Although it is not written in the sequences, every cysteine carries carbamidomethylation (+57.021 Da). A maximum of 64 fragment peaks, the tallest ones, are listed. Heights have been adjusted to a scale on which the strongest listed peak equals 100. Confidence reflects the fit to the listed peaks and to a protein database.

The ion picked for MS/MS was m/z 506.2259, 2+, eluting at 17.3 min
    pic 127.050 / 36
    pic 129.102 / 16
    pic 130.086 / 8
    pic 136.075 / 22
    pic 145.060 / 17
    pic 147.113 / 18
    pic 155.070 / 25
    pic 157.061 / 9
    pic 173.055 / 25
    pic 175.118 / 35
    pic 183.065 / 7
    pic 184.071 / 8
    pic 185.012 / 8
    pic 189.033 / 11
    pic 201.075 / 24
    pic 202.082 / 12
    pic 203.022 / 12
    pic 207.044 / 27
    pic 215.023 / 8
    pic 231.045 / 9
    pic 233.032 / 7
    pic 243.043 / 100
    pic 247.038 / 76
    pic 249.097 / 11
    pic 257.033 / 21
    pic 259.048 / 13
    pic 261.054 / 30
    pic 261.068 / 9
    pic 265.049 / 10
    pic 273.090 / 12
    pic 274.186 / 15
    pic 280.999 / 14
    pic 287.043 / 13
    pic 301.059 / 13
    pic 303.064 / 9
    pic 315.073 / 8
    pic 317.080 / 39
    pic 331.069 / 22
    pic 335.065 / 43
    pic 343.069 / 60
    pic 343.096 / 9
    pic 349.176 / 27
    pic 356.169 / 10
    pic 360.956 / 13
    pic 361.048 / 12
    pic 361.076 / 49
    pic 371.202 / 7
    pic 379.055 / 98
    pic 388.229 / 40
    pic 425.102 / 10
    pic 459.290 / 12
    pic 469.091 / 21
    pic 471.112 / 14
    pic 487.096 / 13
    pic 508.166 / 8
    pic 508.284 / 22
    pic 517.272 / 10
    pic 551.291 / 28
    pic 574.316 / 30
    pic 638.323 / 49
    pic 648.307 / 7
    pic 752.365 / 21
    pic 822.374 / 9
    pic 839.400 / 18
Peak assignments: 136.075 [immonium Y] | 145.060 [a2] | 173.055 [b2] | 175.118 [y1] | 274.186 [y2] | 371.202 [y3-NH3] | 388.229 [y3] | 551.291 [y4] | 638.323 [y5] | 752.365 [y6] | 822.374 [y7-NH3] | 839.400 [y7]
Rank 1: GDSNSYNVR
Confidence: almost certain
Other possibilities: none
Modified residues: none
Elemental formula: C40H62N14O17
Mass error: -4.4 ppm
Explained intensity: 20%
Backbone bonds with an ion: 7 of 8
Source protein: Ephrin type-A receptor 2 (EPHA2, P29317)

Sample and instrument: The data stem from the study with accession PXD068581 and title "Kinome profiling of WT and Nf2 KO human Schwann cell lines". Derived from Homo sapiens. Conditions of this sample: strain: hTERT ipn02.3 2lambda Schwann cell line; material: cultured Schwann cells; genotype: NF2 knockout; clone: NF2 knockout clone 3; medium: DMEM with 10% fetal bovine serum; extract: multiplexed kinase inhibitor bead (MIB) enrichment. Proteolytic enzyme: trypsin. The peptide ions were fragmented by HCD; the mass spectrometer was Q Exactive HF.